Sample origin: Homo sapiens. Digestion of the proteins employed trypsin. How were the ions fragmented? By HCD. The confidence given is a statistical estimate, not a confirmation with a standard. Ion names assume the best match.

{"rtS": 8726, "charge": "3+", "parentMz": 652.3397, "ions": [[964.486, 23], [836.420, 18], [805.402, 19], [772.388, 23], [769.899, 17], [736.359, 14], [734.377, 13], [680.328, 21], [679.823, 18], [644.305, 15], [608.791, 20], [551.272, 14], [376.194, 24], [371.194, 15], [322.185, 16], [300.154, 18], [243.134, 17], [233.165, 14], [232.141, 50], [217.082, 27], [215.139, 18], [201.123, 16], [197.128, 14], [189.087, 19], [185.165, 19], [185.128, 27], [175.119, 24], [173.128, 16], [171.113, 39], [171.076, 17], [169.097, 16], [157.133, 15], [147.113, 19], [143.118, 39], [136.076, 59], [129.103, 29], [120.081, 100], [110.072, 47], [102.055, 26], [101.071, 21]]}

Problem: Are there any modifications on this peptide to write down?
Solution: Yes, it is modified: deamidation on N9.

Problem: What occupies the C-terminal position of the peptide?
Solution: Arginine (R)

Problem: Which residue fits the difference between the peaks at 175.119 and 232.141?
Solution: With a residue mass of 57.021, glycine (G) matches the gap of 57.022.

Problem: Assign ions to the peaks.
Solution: 101.07 immonium Q, 102.06 immonium E, 110.07 immonium H, 120.08 immonium F, 143.12 a2, 157.13 AL-CO internal, 171.11 b2, 175.12 y1, 185.13 AL internal, 189.09 TD-CO internal, 215.14 LE-CO internal, 217.08 TD internal, 232.14 y2, 243.13 LE internal, 300.15 GLE internal, 371.19 GLEA internal, 551.27 y9 2+, 608.79 y10 2+, 644.31 y11 2+, 679.82 y12 2+, 680.33 y12 2+ M+1, 736.36 y13 2+, 836.42 y7, 964.49 y8

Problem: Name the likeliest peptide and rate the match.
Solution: LGLEALAAN[+0.9840]HQQLFTDGR
Confidence in the match: 98%

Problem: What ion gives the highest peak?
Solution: m/z 120.081 is identified as immonium F, representing the immonium ion of phenylalanine.

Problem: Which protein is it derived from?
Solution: Tyrosine--tRNA ligase, mitochondrial (YARS2, Q9Y2Z4), residues 146 to 163.